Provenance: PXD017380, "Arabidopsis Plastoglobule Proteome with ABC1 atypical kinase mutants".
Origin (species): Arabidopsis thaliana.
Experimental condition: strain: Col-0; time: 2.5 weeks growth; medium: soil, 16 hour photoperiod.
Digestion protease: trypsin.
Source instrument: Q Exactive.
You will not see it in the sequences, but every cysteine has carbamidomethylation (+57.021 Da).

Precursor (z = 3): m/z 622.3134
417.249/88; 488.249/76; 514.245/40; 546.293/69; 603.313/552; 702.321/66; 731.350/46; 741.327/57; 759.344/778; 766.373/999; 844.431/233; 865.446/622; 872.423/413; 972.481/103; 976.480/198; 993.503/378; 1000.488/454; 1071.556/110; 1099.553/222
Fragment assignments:
mz,ion
417.249,y3
546.293,y4
603.313,y5
766.373,y6
865.446,y7
993.503,y8
514.245,b4
702.321,b6
759.344,b7
872.423,b8
1000.488,b9
1099.553,b10
976.480,y8-NH3
488.249,y8-H2O++
741.327,b7-H2O
731.350,a7
844.431,a8
1071.556,a10
Putative peptide: DRNQSTGIQVYGEIER (secure)
Modifications: none; Molecular formula: C77H125N25O29; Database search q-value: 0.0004; Observed mass: 1863.918 Da